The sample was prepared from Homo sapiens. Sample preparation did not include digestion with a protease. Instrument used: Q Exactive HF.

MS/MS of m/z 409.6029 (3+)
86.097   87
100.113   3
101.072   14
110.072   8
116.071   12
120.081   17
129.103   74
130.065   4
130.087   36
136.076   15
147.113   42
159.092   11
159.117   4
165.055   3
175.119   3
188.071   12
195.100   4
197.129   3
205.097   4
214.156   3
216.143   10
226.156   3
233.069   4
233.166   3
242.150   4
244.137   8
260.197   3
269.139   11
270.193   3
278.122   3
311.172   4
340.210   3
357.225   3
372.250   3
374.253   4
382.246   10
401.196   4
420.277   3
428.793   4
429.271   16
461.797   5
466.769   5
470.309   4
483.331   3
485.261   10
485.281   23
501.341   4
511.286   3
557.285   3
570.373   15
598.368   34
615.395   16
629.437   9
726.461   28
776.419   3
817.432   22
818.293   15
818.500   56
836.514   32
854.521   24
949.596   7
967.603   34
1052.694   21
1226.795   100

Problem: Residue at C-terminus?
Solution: Lysine, K.

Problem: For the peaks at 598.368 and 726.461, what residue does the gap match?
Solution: The residue matching the gap of 128.093 is lysine (K), residue mass 128.095.

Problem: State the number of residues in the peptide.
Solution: It has 10 residues.

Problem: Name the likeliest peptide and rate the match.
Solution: {"RLSQLKQLLK": "99%"}

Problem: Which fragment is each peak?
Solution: y1 147.113 | y2 260.197 | y4 501.341 | y5 629.437 | b2 270.193 | b3 357.225 | b4 485.281 | b5 598.368 | b6 726.461 | b7 854.521 | b8 967.603 | y1-H2O 129.103 | y1-NH3 130.087 | y4-H2O 483.331 | y8-H2O^2 470.309 | b7-H2O 836.514 | b8-H2O 949.596 | a5 570.373 | precursor 1226.795 | internal-QL-CO 214.156 | internal-QL 242.150 | immonium L/I 86.097 | immonium Q 101.072

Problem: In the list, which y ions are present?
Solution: y1, y2, y4 and y5.

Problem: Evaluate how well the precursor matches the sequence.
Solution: That is an error of -0.1 ppm, since the calculated m/z is 409.6030.

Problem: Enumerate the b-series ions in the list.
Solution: b2, b3, b4, b5, b6, b7 and b8.